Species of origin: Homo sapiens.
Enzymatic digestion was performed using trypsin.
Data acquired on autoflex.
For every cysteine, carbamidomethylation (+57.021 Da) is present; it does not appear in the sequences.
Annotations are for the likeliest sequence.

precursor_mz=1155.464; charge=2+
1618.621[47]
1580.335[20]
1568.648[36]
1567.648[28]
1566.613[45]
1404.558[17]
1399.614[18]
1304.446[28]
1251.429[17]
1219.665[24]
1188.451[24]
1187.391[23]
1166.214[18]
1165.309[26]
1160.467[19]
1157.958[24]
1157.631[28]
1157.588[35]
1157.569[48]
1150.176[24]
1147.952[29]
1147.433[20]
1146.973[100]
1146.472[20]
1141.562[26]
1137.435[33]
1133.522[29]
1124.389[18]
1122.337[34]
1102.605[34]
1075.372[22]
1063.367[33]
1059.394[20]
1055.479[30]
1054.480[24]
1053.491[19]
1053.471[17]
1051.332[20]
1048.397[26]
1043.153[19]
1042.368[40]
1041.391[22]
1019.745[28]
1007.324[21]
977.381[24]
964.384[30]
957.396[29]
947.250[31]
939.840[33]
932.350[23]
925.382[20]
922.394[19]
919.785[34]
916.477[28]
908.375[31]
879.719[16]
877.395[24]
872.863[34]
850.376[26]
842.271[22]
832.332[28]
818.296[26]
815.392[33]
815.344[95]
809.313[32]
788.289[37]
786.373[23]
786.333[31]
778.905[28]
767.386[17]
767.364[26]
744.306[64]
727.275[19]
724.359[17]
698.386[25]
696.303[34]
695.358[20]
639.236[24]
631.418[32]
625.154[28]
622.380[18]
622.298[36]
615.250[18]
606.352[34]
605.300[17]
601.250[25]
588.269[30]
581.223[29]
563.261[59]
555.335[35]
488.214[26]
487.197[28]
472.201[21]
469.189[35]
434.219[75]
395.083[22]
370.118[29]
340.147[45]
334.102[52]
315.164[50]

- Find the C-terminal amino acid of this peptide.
  Lysine, i.e. K.

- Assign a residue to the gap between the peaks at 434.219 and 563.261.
  That is a gap of 129.042, so it matches glutamate (E) (residue mass 129.043).

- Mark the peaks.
  434.219 y4+; 563.261 y5+; 908.375 y8+; 1566.613 y14+; 1041.391 y18++; 487.197 b4+; 615.250 b5+; 744.306 b6+; 815.344 b7+; 1059.394 b9+; 1188.451 b10+; 1618.621 b14+; 340.147 b3-H2O+; 469.189 b4-H2O+; 727.275 b6-NH3+; 1042.368 b9-NH3+; 1146.472 p-H2O++; 1146.973 p-NH3++

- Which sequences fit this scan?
  - VEEEQEADEEDVSEEEAESK (confidence 99%)

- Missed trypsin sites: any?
  No.

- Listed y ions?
  y4, y5, y8, y14 and y18.

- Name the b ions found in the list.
  b4, b5, b6, b7, b9, b10 and b14.